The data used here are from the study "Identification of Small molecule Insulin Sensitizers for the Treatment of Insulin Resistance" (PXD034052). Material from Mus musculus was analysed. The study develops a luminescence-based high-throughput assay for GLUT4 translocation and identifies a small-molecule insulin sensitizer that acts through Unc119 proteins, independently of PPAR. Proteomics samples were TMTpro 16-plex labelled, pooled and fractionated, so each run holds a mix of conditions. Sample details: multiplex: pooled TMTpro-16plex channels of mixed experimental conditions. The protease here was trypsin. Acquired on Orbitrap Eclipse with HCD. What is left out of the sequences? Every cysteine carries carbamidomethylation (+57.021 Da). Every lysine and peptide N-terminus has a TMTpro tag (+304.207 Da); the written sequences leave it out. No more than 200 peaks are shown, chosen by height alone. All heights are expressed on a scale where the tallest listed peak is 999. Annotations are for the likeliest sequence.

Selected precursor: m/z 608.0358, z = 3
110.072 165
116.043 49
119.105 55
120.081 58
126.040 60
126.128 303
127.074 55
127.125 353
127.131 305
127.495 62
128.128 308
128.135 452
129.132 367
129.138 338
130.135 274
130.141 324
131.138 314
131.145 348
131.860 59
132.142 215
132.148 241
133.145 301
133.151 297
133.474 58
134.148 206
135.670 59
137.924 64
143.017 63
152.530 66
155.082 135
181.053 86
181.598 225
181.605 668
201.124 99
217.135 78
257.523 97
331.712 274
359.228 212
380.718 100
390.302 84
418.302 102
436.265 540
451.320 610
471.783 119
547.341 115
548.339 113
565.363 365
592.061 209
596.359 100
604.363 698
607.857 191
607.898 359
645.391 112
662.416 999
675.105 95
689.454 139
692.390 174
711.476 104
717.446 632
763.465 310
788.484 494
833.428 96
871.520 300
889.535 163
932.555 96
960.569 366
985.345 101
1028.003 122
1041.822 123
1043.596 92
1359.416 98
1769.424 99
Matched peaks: y(1) (451.320), y(2) (565.363), y(3) (662.416), y(3)^2 (331.712), y(4) (763.465), b(1) (418.302), b(2) (547.341), b(3) (604.363), b(4) (717.446), b(5) (788.484), b(6) (889.535), b(7) (960.569), y(3)-NH3 (645.391), b(6)-H2O (871.520), a(1) (390.302), a(4) (689.454), int VT (201.124), reporter (126.128), reporter (127.125), reporter (127.131), reporter (128.128), reporter (128.135), reporter (129.132), reporter (129.138), reporter (130.135), reporter (130.141), reporter (131.138), reporter (131.145), reporter (132.142), reporter (132.148), reporter (133.145), reporter (133.151), reporter (134.148)
Interpretation: LEGLATAVTPNK
Estimated confidence: almost certain
Monoisotopic mass: 1821.0857 Da; Intensity explained: 67%; Bonds covered: 11 of 11; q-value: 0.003; From protein: Oxysterol-binding protein-related protein 11 (Osbpl11, Q8CI95)